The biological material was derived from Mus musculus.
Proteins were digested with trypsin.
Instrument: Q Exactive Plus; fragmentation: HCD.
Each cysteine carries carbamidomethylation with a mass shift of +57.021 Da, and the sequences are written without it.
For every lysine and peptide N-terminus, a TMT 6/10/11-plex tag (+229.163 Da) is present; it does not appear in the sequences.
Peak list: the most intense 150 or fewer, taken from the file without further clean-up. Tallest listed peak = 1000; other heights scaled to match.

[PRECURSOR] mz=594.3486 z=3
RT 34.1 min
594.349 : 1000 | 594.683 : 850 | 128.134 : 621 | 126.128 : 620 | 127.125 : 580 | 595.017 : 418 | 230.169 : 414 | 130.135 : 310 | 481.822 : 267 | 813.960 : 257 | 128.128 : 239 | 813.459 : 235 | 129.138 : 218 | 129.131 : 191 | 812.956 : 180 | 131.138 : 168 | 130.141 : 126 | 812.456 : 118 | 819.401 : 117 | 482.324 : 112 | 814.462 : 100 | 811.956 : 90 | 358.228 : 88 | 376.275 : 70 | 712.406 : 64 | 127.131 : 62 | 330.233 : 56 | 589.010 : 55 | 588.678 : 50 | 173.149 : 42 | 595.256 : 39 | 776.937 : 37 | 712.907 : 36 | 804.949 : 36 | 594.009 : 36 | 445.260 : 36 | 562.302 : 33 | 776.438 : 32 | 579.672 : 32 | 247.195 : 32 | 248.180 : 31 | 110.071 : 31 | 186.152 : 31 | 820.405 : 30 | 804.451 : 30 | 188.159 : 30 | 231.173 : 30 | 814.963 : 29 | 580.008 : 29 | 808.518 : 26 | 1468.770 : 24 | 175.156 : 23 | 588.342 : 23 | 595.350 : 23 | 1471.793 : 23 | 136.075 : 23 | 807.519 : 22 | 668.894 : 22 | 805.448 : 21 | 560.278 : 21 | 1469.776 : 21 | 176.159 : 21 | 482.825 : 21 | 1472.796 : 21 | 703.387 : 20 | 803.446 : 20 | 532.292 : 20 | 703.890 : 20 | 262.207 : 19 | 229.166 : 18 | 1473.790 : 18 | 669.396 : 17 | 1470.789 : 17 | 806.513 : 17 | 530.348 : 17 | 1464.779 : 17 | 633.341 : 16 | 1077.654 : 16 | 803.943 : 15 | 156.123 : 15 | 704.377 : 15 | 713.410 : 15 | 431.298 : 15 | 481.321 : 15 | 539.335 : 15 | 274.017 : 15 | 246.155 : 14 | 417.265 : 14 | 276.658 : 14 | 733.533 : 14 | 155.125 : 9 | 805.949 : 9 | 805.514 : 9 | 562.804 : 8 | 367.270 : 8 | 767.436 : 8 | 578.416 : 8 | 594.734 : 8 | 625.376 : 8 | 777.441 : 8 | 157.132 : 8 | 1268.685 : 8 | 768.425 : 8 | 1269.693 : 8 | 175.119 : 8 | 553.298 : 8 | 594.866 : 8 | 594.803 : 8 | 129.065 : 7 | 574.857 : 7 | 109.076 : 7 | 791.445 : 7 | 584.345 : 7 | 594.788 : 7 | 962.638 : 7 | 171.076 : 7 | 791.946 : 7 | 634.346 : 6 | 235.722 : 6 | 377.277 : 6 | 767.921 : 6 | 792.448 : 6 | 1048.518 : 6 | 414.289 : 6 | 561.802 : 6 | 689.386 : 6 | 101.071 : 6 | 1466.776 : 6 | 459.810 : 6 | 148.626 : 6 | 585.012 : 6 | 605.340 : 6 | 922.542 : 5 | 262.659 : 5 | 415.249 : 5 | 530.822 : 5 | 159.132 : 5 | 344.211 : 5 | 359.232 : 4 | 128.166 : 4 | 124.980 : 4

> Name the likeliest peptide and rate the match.
1) QSSTADTQKK: 99%

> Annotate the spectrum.
| m/z | ion |
|---|---|
| 101.071 | Imm-Q |
| 126.128 | tag reporter |
| 127.125 | tag reporter |
| 127.131 | tag reporter |
| 128.128 | tag reporter |
| 128.134 | tag reporter |
| 129.131 | tag reporter |
| 129.138 | tag reporter |
| 130.135 | tag reporter |
| 130.141 | tag reporter |
| 131.138 | tag reporter |
| 230.169 | whole tag |
| 231.173 | whole tag iso1 |
| 330.233 | a1 |
| 358.228 | b1 |
| 359.232 | b1 iso1 |
| 367.270 | y2^2 |
| 376.275 | y1 |
| 377.277 | y1 iso1 |
| 417.265 | a2 |
| 431.298 | y3^2 |
| 445.260 | b2 |
| 481.822 | y4^2 |
| 482.324 | y4^2 iso1 |
| 482.825 | y4^2 iso2 |
| 530.822 | y5-NH3^2 |
| 532.292 | b3 |
| 539.335 | y5^2 |
| 574.857 | y6^2 |
| 588.342 | parent-H2O^3 |
| 588.678 | parent-NH3^3 |
| 589.010 | parent-NH3^3 iso1 |
| 594.349 | parent^3 |
| 594.683 | parent^3 iso1 |
| 605.340 | a4 |
| 625.376 | y7^2 |
| 633.341 | b4 |
| 634.346 | b4 iso1 |
| 668.894 | y8^2 |
| 669.396 | y8^2 iso1 |
| 703.387 | b9^2 |
| 703.890 | b9^2 iso1 |
| 704.377 | b5 |
| 712.406 | y9^2 |
| 712.907 | y9^2 iso1 |
| 713.410 | y9^2 iso2 |
| 733.533 | y2 |
| 819.401 | b6 |
| 820.405 | b6 iso1 |
| 962.638 | y4 |
| 1048.518 | b8 |
| 1077.654 | y5 |

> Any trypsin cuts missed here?
After K9; 1 in total.